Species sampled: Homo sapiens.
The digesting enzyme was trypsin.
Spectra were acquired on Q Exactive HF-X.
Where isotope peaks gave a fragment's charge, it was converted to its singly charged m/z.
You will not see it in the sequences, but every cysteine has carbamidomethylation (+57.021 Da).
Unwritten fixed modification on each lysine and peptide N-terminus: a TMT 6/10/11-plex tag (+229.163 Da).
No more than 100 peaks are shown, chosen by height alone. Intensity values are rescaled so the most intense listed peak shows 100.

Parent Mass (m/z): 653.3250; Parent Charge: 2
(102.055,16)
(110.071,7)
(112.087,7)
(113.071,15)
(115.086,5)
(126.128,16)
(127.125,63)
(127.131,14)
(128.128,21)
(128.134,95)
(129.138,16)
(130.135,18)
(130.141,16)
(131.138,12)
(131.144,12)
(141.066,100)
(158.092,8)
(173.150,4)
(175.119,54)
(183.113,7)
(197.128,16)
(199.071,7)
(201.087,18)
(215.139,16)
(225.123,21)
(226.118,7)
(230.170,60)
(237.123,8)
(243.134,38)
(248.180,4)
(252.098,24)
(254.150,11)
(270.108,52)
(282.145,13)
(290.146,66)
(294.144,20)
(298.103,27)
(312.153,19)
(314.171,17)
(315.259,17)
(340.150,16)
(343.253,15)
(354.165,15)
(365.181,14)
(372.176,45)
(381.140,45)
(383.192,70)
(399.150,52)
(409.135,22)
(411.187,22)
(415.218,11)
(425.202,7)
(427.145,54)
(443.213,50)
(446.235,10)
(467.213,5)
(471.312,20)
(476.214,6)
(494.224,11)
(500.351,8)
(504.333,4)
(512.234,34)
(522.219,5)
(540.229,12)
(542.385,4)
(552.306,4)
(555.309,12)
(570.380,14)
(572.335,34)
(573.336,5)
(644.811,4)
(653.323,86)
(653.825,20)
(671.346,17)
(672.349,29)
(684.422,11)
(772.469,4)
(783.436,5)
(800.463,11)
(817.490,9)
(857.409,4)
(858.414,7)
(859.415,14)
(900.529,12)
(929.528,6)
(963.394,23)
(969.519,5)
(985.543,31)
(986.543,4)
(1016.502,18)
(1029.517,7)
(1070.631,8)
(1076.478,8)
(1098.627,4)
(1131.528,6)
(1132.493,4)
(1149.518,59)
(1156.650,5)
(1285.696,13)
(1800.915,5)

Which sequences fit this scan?
IGAVNCGDDR 0.99

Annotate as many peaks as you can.
y1 at 175.119; y2 at 290.146; y9 at 963.394; b1 at 343.253; b3 at 471.312; b4 at 570.380; b5 at 684.422; b8 at 1016.502; b9 at 1131.528; y1-17 at 158.092; a1 at 315.259; a4 at 542.385; prec-17^2+ at 644.811; prec^2+ at 653.323; immonium R-17 at 112.087; intact tag at 230.170; reporter at 126.128; reporter at 127.125; reporter at 127.131; reporter at 128.128; reporter at 128.134; reporter at 129.138; reporter at 130.135; reporter at 130.141; reporter at 131.138; reporter at 131.144; prec^2+ isotope at 653.825

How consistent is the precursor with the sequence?
The computed m/z is 653.3246; the error is therefore +0.7 ppm.

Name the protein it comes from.
DnaJ homolog subfamily C member 10 (DNAJC10, Q8IXB1), residues 181 to 190.

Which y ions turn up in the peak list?
y1, y2 and y9.